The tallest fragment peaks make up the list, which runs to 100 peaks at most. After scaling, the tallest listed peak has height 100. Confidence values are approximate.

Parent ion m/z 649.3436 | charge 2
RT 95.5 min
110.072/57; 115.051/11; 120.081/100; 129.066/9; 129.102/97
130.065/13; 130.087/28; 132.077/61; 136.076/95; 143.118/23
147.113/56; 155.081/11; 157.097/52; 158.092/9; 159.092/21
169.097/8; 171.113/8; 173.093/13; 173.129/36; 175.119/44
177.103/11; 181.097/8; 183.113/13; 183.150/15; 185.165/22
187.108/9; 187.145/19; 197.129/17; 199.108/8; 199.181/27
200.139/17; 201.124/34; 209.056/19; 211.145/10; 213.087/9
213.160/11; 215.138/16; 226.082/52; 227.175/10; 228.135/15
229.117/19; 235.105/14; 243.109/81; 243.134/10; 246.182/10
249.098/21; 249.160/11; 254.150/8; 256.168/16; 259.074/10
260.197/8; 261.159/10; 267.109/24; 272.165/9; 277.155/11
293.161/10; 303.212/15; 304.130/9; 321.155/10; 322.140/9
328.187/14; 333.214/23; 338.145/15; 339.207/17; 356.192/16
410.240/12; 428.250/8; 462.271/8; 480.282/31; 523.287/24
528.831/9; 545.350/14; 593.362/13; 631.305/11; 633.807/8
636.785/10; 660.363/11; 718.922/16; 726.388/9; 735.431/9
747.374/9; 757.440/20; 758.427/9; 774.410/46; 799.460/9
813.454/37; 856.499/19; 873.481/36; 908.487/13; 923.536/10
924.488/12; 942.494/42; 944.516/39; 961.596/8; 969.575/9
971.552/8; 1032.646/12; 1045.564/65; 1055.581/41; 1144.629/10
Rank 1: NQLEGYIFSVK - 99%
Modifications: none
Molecular formula: C60H92N14O18
Calculated monoisotopic mass: 1296.6714 Da
Precursor mass error: +1.0 ppm
Precursor neutral mass: 1296.673 Da
Assigned peaks: 120.081 [immonium F], 129.102 [y1-H2O], 130.087 [y1-NH3], 136.076 [immonium Y], 147.113 [y1], 226.082 [b2-NH3], 243.109 [b2], 246.182 [y2], 333.214 [y3], 356.192 [b3], 462.271 [y4-H2O], 480.282 [y4], 593.362 [y5], 813.454 [y7], 924.488 [y8-H2O], 942.494 [y8], 1055.581 [y9]

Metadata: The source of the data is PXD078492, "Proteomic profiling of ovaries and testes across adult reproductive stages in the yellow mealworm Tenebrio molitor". Species: Tenebrio molitor. Sample details: material: ovary; time: 1 days post-eclosion. Enzymatic digestion was performed using trypsin. Instrument: Q Exactive HF (fragmentation by HCD).